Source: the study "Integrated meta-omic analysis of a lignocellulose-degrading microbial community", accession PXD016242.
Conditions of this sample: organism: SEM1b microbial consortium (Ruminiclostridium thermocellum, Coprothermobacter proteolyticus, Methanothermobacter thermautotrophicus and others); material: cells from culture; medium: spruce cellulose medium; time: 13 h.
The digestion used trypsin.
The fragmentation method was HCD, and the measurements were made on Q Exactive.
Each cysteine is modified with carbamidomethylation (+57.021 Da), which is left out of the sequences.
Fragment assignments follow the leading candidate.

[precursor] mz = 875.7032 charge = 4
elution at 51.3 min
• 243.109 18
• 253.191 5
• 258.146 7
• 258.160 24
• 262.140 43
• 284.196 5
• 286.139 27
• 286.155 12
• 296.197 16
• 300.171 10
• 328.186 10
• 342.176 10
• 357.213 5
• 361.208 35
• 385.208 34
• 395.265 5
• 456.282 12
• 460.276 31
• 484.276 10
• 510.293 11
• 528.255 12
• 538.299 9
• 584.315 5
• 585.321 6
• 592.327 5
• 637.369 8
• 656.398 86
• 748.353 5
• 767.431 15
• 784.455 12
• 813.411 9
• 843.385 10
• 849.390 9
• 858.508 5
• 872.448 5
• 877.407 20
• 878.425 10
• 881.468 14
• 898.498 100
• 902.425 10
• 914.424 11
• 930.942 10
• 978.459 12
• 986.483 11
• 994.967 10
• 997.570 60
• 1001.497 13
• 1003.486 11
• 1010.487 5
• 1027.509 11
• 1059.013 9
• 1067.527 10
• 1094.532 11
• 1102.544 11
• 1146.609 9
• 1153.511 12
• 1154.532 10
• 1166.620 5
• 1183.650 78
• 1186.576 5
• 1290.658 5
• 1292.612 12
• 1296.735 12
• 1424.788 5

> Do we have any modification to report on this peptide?
Yes, it carries oxidation on M7.

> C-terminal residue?
The residue is lysine (K).

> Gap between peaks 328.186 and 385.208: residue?
The match is glycine (G): gap 57.022, residue mass 57.021.

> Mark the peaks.
243.109  internal-NQ
258.146  internal-GVT
258.160  internal-WV-CO
262.140  y2
286.139  internal-VEG
286.155  internal-WV
296.197  internal-PVV
300.171  internal-IW
328.186  b3
342.176  internal-VNQ
357.213  a4
361.208  y3
385.208  b4
395.265  internal-PVVV
456.282  a5
460.276  y4
484.276  b5
510.293  internal-PVVVD
528.255  internal-WVNQ
585.321  b6
592.327  y10++
656.398  y6
767.431  y7-NH3
784.455  y7
872.448  b17-H2O++
898.498  y8
902.425  b9-H2O
997.570  y9
1001.497  b10-H2O
1102.544  b22++
1166.620  y10-NH3
1183.650  y10
1290.658  b13
1296.735  y11
1424.788  y13

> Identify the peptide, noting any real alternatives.
VVEGVTM[+15.9949]TSVSAIKDDLENAGAIWVNQPVVVDK (confidence 0.99)

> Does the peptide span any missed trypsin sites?
1, on the C-terminal side of K14.

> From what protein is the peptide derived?
Intracellular protease 1 (Intracellular protease I) (COPRO5265_1175, B5Y9N6, Coprothermobacter proteolyticus), residues 113 to 145.